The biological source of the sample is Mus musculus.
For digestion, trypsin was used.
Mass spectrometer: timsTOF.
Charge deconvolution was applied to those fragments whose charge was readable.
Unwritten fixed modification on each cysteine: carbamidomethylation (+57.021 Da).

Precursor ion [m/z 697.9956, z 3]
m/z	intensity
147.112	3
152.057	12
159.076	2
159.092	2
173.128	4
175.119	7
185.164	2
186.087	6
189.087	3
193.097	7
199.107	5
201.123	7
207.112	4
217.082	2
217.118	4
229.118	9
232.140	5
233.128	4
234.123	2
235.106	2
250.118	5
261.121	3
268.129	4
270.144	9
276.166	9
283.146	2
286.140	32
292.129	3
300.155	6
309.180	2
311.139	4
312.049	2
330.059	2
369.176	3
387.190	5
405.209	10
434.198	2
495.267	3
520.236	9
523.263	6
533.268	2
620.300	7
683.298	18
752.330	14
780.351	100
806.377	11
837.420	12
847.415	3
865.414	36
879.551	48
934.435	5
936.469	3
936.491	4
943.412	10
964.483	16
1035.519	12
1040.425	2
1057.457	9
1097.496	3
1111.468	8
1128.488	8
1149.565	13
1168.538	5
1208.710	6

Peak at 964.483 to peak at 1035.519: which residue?
The peaks are 71.036 apart, matching alanine (A) with residue mass 71.037.

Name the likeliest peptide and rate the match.
SANLHGGDLVANYPYDETR - 99%

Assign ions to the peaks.
780.351 = y6 | 865.414 = b9 | 286.140 = int GDL | 683.298 = y5 | 964.483 = b10 | 752.330 = b8 | 1149.565 = b12 | 837.420 = a9 | 1035.519 = b11 | 943.412 = y7 | 405.209 = y3 | 276.166 = y2 | 1057.457 = y8 | 520.236 = y4 | 229.118 = int DL | 1111.468 = y9-NH3 | 1128.488 = y9 | 201.123 = int DL-CO | 175.119 = y1 | 186.087 = int AN | 523.263 = b5 | 233.128 = int YP-CO | 936.491 = a10 | 369.176 = b4-NH3 | 261.121 = int YP | 495.267 = a5 | 1040.425 = y8-NH3 | 159.076 = b2

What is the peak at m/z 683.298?
The annotation at m/z 683.298 is y5, which stands for the last 5 residues (YDETR), charge 1+.

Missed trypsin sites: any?
It has none.